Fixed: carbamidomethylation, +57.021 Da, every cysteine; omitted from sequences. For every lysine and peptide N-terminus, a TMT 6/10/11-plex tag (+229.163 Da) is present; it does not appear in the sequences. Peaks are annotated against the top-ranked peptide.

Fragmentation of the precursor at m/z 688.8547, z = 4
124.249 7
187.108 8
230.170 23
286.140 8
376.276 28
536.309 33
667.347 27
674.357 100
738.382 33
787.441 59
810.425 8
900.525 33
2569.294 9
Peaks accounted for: 674.357 b(4) | 787.441 b(5) | 536.309 y(2) | 900.525 b(6) | 738.382 y(4) | 376.276 y(1) | 667.347 y(3) | 230.170 intact tag | 187.108 int. VS | 286.140 int. VAD
Possible peptides:
1. TEVDIIVADVSDQESLAAMCK	strong
Modified residues: only the fixed ones
Molecular formula: C111[13C]8H200N26[15N]2O41S2
Calculated mass: 2751.4076 Da
Intensity explained: 94%

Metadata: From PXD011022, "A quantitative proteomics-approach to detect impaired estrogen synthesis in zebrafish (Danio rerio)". The sample was taken from Danio rerio. The sample: material: liver; time: 21 days exposure. Proteolysis: trypsin. Instrument used: Q Exactive.